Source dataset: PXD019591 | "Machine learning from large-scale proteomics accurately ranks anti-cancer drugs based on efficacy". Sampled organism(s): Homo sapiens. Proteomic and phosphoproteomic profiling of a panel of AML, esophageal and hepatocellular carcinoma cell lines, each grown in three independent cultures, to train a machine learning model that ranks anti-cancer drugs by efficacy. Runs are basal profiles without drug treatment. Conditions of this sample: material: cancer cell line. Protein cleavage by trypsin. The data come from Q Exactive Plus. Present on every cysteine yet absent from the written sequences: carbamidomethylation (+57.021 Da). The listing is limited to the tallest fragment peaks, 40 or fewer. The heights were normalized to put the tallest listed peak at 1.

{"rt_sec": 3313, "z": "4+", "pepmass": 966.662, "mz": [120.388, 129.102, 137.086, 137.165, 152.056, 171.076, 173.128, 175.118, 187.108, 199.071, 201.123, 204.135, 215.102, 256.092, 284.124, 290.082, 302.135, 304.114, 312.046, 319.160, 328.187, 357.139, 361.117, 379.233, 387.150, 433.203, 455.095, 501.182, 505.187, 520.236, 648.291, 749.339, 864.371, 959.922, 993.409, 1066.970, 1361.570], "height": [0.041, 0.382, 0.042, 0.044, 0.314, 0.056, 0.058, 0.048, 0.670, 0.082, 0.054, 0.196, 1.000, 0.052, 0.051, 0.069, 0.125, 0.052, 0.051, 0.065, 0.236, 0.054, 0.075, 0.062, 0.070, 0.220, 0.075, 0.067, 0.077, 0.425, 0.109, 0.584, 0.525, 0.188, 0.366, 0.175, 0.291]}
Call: DVISNTSDVIGTCEAADVAQKVDEDS(+79.97)AEDTQSNDGK, medium, 70%; else DVISNTSDVIGT(+79.97)CEAADVAQKVDEDSAEDTQSNDGK, very low, 10%
Precursor neutral mass: 3862.619 Da
Fragment matches (first sequence): y1-18 at 129.102; internal IS-28 at 173.128; a2 at 187.108; internal IS at 201.123; y2 at 204.135; b2 at 215.102; internal CE at 290.082; y3-17 at 302.135; internal TSD at 304.114; y3 at 319.160; b3 at 328.187; internal CEA at 361.117; internal EAAD at 387.150; y4 at 433.203; y5 at 520.236; y6 at 648.291; y7 at 749.339; y8 at 864.371; y18-98^2 at 959.922; y9 at 993.409; y20-98^2 at 1066.970; y26-98^2 at 1361.570